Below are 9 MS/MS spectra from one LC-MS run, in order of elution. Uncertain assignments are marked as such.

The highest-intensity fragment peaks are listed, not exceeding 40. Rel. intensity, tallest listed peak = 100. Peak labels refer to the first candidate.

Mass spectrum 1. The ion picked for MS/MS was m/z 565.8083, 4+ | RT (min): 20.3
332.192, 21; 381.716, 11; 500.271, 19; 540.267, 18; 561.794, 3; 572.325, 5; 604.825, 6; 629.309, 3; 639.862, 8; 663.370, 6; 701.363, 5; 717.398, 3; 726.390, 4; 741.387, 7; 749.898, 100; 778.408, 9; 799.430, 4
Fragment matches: nothing assigned
Best match: no peptide assigned

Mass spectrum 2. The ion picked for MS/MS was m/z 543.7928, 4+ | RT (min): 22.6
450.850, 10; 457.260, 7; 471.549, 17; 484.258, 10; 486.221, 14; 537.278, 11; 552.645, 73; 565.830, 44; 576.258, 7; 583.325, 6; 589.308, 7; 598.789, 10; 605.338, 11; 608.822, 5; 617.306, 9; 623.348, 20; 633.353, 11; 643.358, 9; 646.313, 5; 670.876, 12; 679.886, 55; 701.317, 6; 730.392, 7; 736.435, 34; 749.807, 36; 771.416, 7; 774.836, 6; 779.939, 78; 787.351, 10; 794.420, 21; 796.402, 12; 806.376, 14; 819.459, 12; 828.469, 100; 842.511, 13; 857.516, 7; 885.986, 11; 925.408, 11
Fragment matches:
| m/z | ion |
|---|---|
| 565.830 | y10++ |
| 623.348 | y11++ |
| 679.886 | y12++ |
| 736.435 | y13++ |
| 779.939 | y14++ |
| 828.469 | y15++ |
| 552.645 | y15+++ |
| 885.986 | y16++ |
| 701.317 | b7+ |
| 670.876 | y12-H2O++ |
| 771.416 | y14-NH3++ |
| 819.459 | y15-H2O++ |
Best match: SSINDPSILDVRGSELKVDK - 90%
Elemental formula: C92H158N26O34
Calculated mass: 2171.1434 Da
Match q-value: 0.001
Order not shown by the fragments: S1-N4, V11-K20

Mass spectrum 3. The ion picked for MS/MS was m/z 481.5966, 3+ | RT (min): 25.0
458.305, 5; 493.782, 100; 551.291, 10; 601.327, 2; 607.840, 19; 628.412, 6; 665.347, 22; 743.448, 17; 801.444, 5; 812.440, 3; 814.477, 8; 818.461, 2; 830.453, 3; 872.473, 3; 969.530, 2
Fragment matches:
| m/z | ion |
|---|---|
| 818.461 | y6+ |
| 493.782 | y8++ |
| 551.291 | y9++ |
| 607.840 | y10++ |
| 665.347 | y11++ |
| 801.444 | y6-NH3+ |
| 872.473 | y7-NH3+ |
| 969.530 | y8-NH3+ |
Best match: LDIDPASITWRR - 90%
Elemental formula: C64H103N19O19
Calculated mass: 1441.7678 Da
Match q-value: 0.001
Order not shown by the fragments: P5-A6, S7-R12

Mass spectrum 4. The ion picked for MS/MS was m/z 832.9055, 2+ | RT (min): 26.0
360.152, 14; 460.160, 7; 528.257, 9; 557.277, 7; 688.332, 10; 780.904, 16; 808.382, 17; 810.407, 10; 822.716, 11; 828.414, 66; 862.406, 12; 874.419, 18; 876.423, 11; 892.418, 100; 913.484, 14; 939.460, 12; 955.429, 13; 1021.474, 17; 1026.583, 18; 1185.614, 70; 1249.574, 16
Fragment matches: nothing assigned
Best match: not identified

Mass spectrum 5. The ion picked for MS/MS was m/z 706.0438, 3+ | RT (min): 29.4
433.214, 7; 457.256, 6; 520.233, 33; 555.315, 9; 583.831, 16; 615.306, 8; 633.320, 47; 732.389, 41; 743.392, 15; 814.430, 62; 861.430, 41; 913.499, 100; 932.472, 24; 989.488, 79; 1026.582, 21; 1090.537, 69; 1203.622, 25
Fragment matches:
| m/z | ion |
|---|---|
| 520.233 | y4+ |
| 633.320 | y5+ |
| 732.389 | y6+ |
| 861.430 | y7+ |
| 932.472 | y8+ |
| 989.488 | y9+ |
| 1090.537 | y10+ |
| 1203.622 | y11+ |
| 743.392 | b7+ |
| 814.430 | b8+ |
| 913.499 | b9+ |
| 457.256 | b9++ |
| 1026.582 | b10+ |
| 615.306 | y5-H2O+ |
| 555.315 | b11-H2O++ |
| 583.831 | b12-H2O++ |
Best match: KASLDDLAVLTGAEVISEER - 99%
Elemental formula: C90H154N24O34
Calculated mass: 2115.1059 Da
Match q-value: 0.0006
Order not shown by the fragments: K1-L7, S17-R20

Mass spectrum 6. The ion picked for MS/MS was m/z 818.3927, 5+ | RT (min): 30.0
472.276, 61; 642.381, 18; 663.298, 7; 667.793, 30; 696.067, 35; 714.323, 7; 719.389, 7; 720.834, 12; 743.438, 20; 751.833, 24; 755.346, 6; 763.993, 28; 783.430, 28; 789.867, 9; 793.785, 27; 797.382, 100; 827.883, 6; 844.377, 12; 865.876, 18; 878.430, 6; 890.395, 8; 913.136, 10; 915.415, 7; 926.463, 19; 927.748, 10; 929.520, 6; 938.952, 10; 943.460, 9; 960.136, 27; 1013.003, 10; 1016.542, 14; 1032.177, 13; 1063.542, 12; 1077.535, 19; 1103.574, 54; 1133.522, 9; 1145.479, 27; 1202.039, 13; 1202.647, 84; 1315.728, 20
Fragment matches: nothing assigned
Best match: no peptide assigned

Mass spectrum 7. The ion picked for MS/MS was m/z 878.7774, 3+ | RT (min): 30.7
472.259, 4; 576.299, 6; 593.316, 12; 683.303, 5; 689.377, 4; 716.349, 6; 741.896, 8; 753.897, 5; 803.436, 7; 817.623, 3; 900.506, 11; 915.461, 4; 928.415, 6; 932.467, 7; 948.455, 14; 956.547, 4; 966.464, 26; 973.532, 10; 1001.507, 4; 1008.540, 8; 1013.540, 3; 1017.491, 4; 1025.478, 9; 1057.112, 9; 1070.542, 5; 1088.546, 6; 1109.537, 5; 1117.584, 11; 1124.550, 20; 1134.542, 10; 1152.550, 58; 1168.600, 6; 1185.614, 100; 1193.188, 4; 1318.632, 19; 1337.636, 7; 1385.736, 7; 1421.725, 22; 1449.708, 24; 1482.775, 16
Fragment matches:
| m/z | ion |
|---|---|
| 576.299 | y5+ |
| 689.377 | y6+ |
| 803.436 | y7+ |
| 973.532 | y9+ |
| 1088.546 | y10+ |
| 1185.614 | y11+ |
| 593.316 | y11++ |
| 1385.736 | y13+ |
| 1482.775 | y14+ |
| 741.896 | y14++ |
| 966.464 | b8+ |
| 1152.550 | b9+ |
| 1449.708 | b12+ |
| 1070.542 | y10-H2O+ |
| 1168.600 | y11-NH3+ |
| 948.455 | b8-H2O+ |
| 1134.542 | b9-H2O+ |
| 1318.632 | b11-H2O+ |
| 716.349 | b12-H2O++ |
| 1124.550 | a9+ |
| 1421.725 | a12+ |
Best match: SFRPDLYSWPSLPDGINIEQTAK - 90%
Elemental formula: C120H180N30O37
Calculated mass: 2633.3126 Da
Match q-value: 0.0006
Order not shown by the fragments: S1-S8, S11-L12, G15-I16, E19-K23

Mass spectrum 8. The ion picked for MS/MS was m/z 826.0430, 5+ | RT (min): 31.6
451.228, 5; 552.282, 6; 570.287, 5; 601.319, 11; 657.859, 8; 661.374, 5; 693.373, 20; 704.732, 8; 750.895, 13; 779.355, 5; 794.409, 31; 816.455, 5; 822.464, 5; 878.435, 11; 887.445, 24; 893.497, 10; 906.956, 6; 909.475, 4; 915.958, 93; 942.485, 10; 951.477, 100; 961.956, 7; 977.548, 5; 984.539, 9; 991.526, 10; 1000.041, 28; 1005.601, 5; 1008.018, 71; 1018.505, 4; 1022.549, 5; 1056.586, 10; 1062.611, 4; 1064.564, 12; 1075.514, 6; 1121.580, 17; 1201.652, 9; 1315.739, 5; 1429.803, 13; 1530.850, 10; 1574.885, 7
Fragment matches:
| m/z | ion |
|---|---|
| 661.374 | y5+ |
| 601.319 | y11++ |
| 657.859 | y12++ |
| 693.373 | y13++ |
| 750.895 | y14++ |
| 794.409 | y15++ |
| 887.445 | y16++ |
| 915.958 | y17++ |
| 951.477 | y18++ |
| 1008.018 | y19++ |
| 1064.564 | y20++ |
| 1121.580 | y21++ |
| 570.287 | b6+ |
| 909.475 | b9+ |
| 1022.549 | b10+ |
| 1574.885 | b15+ |
| 816.455 | b16++ |
| 893.497 | b18++ |
| 1000.041 | b20++ |
| 1056.586 | b21++ |
| 878.435 | y16-H2O++ |
| 906.956 | y17-H2O++ |
| 942.485 | y18-H2O++ |
| 451.228 | b5-H2O+ |
| 552.282 | b6-H2O+ |
| 779.355 | b8-NH3+ |
| 991.526 | b20-NH3++ |
Best match: GPNTVTPEILKPDVIGPGVNILAGWSDAIGPTGLDKDSRR - 90%
Elemental formula: C182H297N51O58
Calculated mass: 4125.1859 Da
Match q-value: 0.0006
Order not shown by the fragments: G1-T6, P7-I9, K11-I15, P17-G18, G30-D35, K36-R40

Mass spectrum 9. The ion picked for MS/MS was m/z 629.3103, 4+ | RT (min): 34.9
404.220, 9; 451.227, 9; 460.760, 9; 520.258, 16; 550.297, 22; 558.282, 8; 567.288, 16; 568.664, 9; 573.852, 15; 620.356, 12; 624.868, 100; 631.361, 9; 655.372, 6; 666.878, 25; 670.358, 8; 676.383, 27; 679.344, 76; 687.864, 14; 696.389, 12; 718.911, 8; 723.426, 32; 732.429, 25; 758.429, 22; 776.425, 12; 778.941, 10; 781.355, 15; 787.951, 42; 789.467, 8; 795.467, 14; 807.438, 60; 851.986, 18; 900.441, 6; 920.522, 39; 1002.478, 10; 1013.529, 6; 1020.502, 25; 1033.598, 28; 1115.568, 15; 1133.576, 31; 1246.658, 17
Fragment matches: nothing assigned
Best match: unidentified

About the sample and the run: Species of origin: Arabidopsis thaliana. Sample details: material: rosette leaf, StrepTactin affinity eluate. enzyme=trypsin. Analysis was carried out on Q Exactive.